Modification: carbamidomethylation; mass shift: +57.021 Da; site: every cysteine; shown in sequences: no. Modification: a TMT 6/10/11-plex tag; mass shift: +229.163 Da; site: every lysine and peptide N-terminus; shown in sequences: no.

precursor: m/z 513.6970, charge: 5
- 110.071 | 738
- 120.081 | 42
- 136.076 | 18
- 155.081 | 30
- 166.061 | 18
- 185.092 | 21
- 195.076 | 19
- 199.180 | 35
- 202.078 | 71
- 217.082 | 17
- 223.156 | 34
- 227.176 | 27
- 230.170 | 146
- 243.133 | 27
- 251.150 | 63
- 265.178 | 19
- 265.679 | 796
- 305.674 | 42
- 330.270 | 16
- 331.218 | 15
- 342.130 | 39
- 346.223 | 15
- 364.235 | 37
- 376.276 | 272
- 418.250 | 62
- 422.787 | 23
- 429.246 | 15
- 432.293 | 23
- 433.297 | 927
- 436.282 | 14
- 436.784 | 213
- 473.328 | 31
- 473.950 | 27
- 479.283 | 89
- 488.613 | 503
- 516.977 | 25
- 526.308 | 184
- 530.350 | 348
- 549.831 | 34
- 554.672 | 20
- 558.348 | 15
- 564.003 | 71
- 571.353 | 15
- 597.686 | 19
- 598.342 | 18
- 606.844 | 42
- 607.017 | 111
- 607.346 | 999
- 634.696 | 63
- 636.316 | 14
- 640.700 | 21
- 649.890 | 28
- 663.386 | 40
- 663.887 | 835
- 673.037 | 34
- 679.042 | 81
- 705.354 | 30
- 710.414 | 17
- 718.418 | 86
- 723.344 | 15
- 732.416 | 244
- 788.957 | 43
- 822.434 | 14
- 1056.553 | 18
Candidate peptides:
1. TSPKPEDIHLLETDPGK [50%]
2. TSPKPEDIHLIETDPGK [50%]
I/L variants: identical fragment masses.
Precursor neutral mass: 2563.449 Da
Ion assignments, assuming the first: 607.346 b7²⁺, 433.297 y2, 663.887 b8²⁺, 265.679 y3²⁺, 110.071 imm. H, 488.613 b9³⁺, 530.350 y3, 376.276 y1, 732.416 b9²⁺, 436.784 b4²⁺, 526.308 b10³⁺, 230.170 tag ion, 607.017 b12³⁺, 679.042 b14³⁺, 564.003 b11³⁺, 251.150 internal IH, 418.250 b2, 788.957 b10²⁺, 342.130 internal PED, 364.235 internal IHL, 199.180 internal LL-CO, 549.831 b6²⁺, 223.156 internal IH-CO, 705.354 internal PEDIHL, 155.081 internal PG, 227.176 internal LL, 243.133 internal LE, 185.092 internal SP, 640.700 b13³⁺, 598.342 b7-H2O²⁺, 217.082 internal TD, 331.218 b1

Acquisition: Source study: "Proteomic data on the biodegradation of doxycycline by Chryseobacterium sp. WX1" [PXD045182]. Organism(s): Chryseobacterium sp. P567. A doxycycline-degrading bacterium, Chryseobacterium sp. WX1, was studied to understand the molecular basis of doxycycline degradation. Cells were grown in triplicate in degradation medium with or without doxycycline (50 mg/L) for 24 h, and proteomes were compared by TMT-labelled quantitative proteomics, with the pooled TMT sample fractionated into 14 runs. The sample: strain: WX1; material: cells; time: 24 h; medium: doxycycline degradation medium. The enzyme used for digestion was trypsin. Fragment spectra were generated by HCD and measured on Orbitrap Exploris 480.